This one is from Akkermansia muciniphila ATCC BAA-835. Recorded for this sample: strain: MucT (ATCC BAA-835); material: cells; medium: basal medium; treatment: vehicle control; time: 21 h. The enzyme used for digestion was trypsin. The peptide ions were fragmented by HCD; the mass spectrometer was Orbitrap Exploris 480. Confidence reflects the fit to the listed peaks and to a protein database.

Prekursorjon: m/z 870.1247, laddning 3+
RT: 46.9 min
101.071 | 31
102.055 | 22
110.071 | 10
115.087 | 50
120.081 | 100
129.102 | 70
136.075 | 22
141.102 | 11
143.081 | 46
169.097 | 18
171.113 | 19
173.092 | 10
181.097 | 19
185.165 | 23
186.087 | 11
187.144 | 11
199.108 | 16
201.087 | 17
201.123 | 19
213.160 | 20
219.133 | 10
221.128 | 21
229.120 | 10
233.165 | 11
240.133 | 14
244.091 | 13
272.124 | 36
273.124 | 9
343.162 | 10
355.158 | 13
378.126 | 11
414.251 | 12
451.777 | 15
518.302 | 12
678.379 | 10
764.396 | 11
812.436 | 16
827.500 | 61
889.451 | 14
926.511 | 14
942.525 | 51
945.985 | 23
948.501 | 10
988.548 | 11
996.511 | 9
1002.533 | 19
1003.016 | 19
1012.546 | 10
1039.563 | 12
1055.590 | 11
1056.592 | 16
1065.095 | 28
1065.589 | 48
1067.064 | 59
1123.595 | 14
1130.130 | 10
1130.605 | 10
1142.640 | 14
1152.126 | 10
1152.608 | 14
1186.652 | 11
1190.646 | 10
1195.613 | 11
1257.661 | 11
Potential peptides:
1. DVLQIVYRRPDGDYSIIELGSSL	highly likely, 90%
Molecular formula: C116H186N30O38
Mass error: -0.8 ppm
Bond coverage: 9 of 22
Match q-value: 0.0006
Protein: Ribosome hibernation promoting factor (Amuc_0999, B2UQU2)
Position in protein: 175-197
Measured neutral mass: 2607.352 Da
Residues whose order the peaks leave open: D1-D11, G12-D13, Y14-S15, S22-L23
Ion assignments: 101.071 (imm Q), 102.055 (imm E), 136.075 (imm Y), 201.123 (y2-H2O), 219.133 (y2), 678.379 (b11²⁺), 764.396 (b13²⁺), 889.451 (b15²⁺), 945.985 (b16²⁺), 1002.533 (b17²⁺), 1067.064 (b18²⁺), 1123.595 (b19²⁺), 1152.126 (b20²⁺), 1195.613 (b21²⁺)